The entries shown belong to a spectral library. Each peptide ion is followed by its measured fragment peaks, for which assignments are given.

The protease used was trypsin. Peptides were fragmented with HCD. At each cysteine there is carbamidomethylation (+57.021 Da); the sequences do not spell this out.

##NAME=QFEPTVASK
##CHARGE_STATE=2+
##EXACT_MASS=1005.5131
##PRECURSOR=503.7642
#1 102.055   22 = imm(E)
#2 120.081   8 = imm(F)
#3 129.102   17 = y1-H2O
#4 147.113   14 = y1
#5 167.055   7
#6 171.113   5 = int(VA)
#7 173.128   18 = int(TV-CO)
#8 178.315   6
#9 181.097   6 = int(PT-H2O)
#10 199.107   6 = int(PT)
#11 201.123   6 = int(TV)
#12 216.134   6 = y2-H2O
#13 230.128   10
#14 231.112   52
#15 234.145   22 = y2
#16 248.139   16 = a2
#17 258.123   12 = b2-H2O
#18 259.107   16 = b2-NH3
#19 276.134   6 = b2
#20 298.176   5 = int(PTV)
#21 299.061   17
#22 301.679   27 = y6++
#23 305.182   35 = y3
#24 369.213   8 = int(PTVA)
#25 387.166   16 = b3-H2O
#26 404.250   12 = y4
#27 405.176   5 = b3
#28 415.036   5
#29 485.753   5
#30 494.758   76 = precursor-H2O++
#31 567.255   5
#32 584.339   7 = y6-H2O
#33 585.266   7 = b5-H2O
#34 602.350   100 = y6
#35 684.334   12 = b6-H2O
#36 713.381   19 = y7-H2O
#37 731.392   21 = y7
#38 755.371   12 = b7-H2O
#39 805.413   12
#40 878.460   9 = y8
Estimated confidence: 99%

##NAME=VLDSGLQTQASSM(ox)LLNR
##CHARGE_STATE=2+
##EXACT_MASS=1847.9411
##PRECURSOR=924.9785
#1 175.119   12 = y1
#2 178.316   16
#3 185.165   24 = a2
#4 213.159   14 = b2
#5 258.145   11 = int(SGL)
#6 260.087   9 = int(DSG)
#7 289.162   26 = y2
#8 328.186   16 = b3
#9 345.177   8
#10 373.172   23 = int(LDSG)
#11 402.246   19 = y3
#12 454.229   8
#13 472.240   23 = b5
#14 486.256   9
#15 515.330   14 = y4
#16 557.329   12 = a6
#17 585.324   16 = b6
#18 662.365   8 = y5
#19 685.397   9 = y6-CH4SO
#20 713.382   10 = b7
#21 749.397   22 = y6
#22 772.431   24 = y7-CH4SO
#23 836.429   52 = y7
#24 843.468   28 = y8-CH4SO
#25 907.465   65 = y8
#26 971.525   28 = y9-CH4SO
#27 1035.524   52 = y9
#28 1072.573   54 = y10-CH4SO
#29 1136.571   100 = y10
#30 1183.608   9
#31 1200.631   41 = y11-CH4SO
#32 1246.618   10 = y11-H2O
#33 1247.607   17 = y11-NH3
#34 1264.629   69 = y11
#35 1370.735   10 = y13-CH4SO
#36 1377.712   13 = y12
#37 1434.734   17 = y13
#38 1521.765   8 = y14
#39 1572.793   10 = y15-CH4SO
#40 1636.792   12 = y15
Estimated confidence: 99%

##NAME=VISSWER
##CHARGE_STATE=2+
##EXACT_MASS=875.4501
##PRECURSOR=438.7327
#1 110.071   5
#2 120.081   3
#3 129.102   10
#4 130.086   3
#5 136.076   3
#6 143.118   2
#7 147.113   5
#8 148.508   3
#9 157.133   5
#10 159.091   4 = imm(W)
#11 173.128   5 = int(IS-CO)
#12 175.119   14 = y1
#13 178.318   16
#14 185.128   3
#15 185.165   51 = a2
#16 201.123   3 = int(IS)
#17 213.159   8 = b2
#18 260.196   2
#19 269.124   2
#20 310.175   2
#21 326.132   5
#22 343.140   3
#23 346.675   2
#24 408.183   3
#25 429.767   3
#26 473.213   3 = y3-NH3
#27 490.241   3 = y3
#28 506.297   3
#29 529.273   3
#30 555.288   2 = b5-H2O
#31 577.272   7 = y4
#32 628.340   2
#33 634.294   2
#34 634.403   3
#35 646.293   3 = y5-H2O
#36 647.331   2
#37 664.304   100 = y5
#38 746.455   2
#39 759.377   2 = y6-H2O
#40 777.388   13 = y6
Estimated confidence: 99%

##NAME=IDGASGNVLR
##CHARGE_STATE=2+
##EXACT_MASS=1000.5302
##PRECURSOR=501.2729
#1 129.102   49
#2 130.086   9
#3 147.113   19
#4 157.133   21
#5 175.119   18 = y1
#6 178.316   15
#7 185.128   11
#8 196.144   9
#9 197.128   9
#10 201.123   26 = a2
#11 214.155   14
#12 215.139   10
#13 224.139   11
#14 229.118   24 = b2
#15 242.150   9
#16 286.139   17 = b3
#17 311.171   12
#18 324.192   9
#19 445.251   12
#20 476.246   23
#21 491.790   11
#22 491.799   11
#23 493.251   11
#24 516.289   32
#25 547.283   25
#26 558.335   20 = y5
#27 605.252   12
#28 615.357   18
#29 645.367   65 = y6
#30 660.367   23
#31 716.404   28 = y7
#32 718.336   12
#33 741.468   9
#34 758.476   16
#35 759.434   15
#36 759.480   30
#37 773.426   100 = y8
#38 817.452   25
#39 872.564   16
#40 888.452   89 = y9
Estimated confidence: 99%

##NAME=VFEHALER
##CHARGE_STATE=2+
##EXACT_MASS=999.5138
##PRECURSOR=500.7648
#1 101.071   18
#2 102.055   14 = imm(E)
#3 110.071   25 = imm(H)
#4 120.081   44 = imm(F)
#5 129.102   50
#6 136.076   12
#7 147.112   25
#8 148.507   35
#9 175.119   56 = y1
#10 178.314   69
#11 178.321   100
#12 186.087   16
#13 197.128   13
#14 215.139   42
#15 219.149   67 = a2
#16 223.107   23
#17 242.149   26
#18 244.165   12
#19 247.144   29 = b2
#20 251.166   27
#21 313.174   57 = y5++
#22 348.693   14
#23 368.689   16 = y6-H2O++
#24 377.695   26 = y6++
#25 417.244   27 = y3
#26 442.225   13 = y7-H2O++
#27 451.229   73 = y7++
#28 458.306   12
#29 478.766   37
#30 488.282   62 = y4
#31 491.757   23 = precursor-H2O++
#32 553.471   11
#33 625.341   88 = y5
#34 630.346   24
#35 686.336   12
#36 754.383   98 = y6
#37 758.403   17
#38 770.342   11
#39 782.390   17
#40 901.452   28 = y7
Estimated confidence: 99%